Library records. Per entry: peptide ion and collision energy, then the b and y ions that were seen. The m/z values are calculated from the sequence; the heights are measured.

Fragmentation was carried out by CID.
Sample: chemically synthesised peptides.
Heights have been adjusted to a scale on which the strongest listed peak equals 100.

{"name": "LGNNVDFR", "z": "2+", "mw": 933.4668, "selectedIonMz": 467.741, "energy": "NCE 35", "msms": [[171.1128, 6, "b2"], [175.1190, 8, "y1"], [285.1557, 6, "b3"], [322.1874, 100, "y2"], [325.6665, 2, "y5++"], [382.6879, 33, "y6++"], [399.1987, 12, "b4"], [411.1987, 2, "y7++"], [437.2143, 87, "y3"], [498.2671, 16, "b5"], [536.2827, 27, "y4"], [613.2940, 56, "b6"], [650.3256, 17, "y5"], [760.3624, 2, "b7"], [764.3686, 19, "y6"], [821.3900, 24, "y7"]]}

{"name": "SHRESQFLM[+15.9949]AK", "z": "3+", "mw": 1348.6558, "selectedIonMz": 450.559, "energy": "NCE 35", "msms": [[147.1128, 8, "y1"], [191.1033, 4, "b3++"], [218.1499, 8, "y2"], [225.0982, 38, "b2"], [255.6246, 12, "b4++"], [299.1406, 25, "b5++"], [313.1725, 12, "y5++"], [363.1699, 100, "b6++"], [365.1853, 38, "y3"], [381.1993, 4, "b3"], [436.7041, 50, "b7++"], [478.2694, 58, "y4"], [493.2462, 33, "b8++"], [510.2419, 8, "b4"], [563.2897, 96, "y9++"], [566.7639, 42, "b9++"], [597.2739, 12, "b5"], [602.2824, 25, "b10++"], [625.3378, 96, "y5"], [631.8192, 17, "y10++"], [725.3325, 17, "b6"], [753.3964, 8, "y6"], [872.4009, 4, "b7"]]}

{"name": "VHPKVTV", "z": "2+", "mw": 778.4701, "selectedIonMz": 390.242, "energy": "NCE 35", "msms": [[219.1339, 2, "y2"], [237.1346, 69, "b2"], [331.7029, 3, "b6++"], [340.7081, 11, "y6++"], [543.3501, 100, "y5"]]}

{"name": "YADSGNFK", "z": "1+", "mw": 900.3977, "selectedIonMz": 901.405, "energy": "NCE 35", "msms": [[294.1812, 5, "y2"], [350.1347, 2, "b3"], [408.2242, 7, "y3"], [437.1667, 4, "b4"], [465.2456, 11, "y4"], [494.1881, 3, "b5"], [552.2776, 100, "y5"], [608.2311, 9, "b6"], [667.3046, 31, "y6"], [738.3417, 21, "y7"], [755.2995, 20, "b7"]]}

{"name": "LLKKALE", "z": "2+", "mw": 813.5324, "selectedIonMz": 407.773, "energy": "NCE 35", "msms": [[148.0604, 12, "y1"], [227.1754, 15, "b2"], [242.1863, 1, "b4++"], [261.1445, 4, "y2"], [277.7049, 1, "b5++"], [294.6894, 6, "y5++"], [332.1816, 2, "y3"], [334.2469, 8, "b6++"], [351.2314, 23, "y6++"], [355.2704, 2, "b3"], [460.2766, 15, "y4"], [483.3653, 2, "b4"], [554.4025, 9, "b5"], [588.3715, 100, "y5"], [667.4865, 19, "b6"], [701.4556, 15, "y6"]]}

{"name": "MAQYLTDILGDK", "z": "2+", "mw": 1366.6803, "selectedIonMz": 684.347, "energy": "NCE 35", "msms": [[203.0849, 2, "b2"], [262.1397, 2, "y2"], [319.1612, 20, "y3"], [331.1435, 22, "b3"], [432.2453, 16, "y4"], [437.7477, 2, "y8++"], [494.2068, 19, "b4"], [519.2793, 4, "y9++"], [545.3293, 12, "y5"], [583.3086, 40, "y10++"], [607.2908, 34, "b5"], [618.8271, 7, "y11++"], [660.3563, 40, "y6"], [708.3385, 13, "b6"], [761.4039, 100, "y7"], [823.3655, 5, "b7"], [874.4880, 71, "y8"], [936.4495, 11, "b8"], [1037.5514, 83, "y9"], [1049.5336, 21, "b9"], [1106.5551, 3, "b10"], [1165.6100, 13, "y10"], [1221.5820, 5, "b11"], [1236.6471, 5, "y11"]]}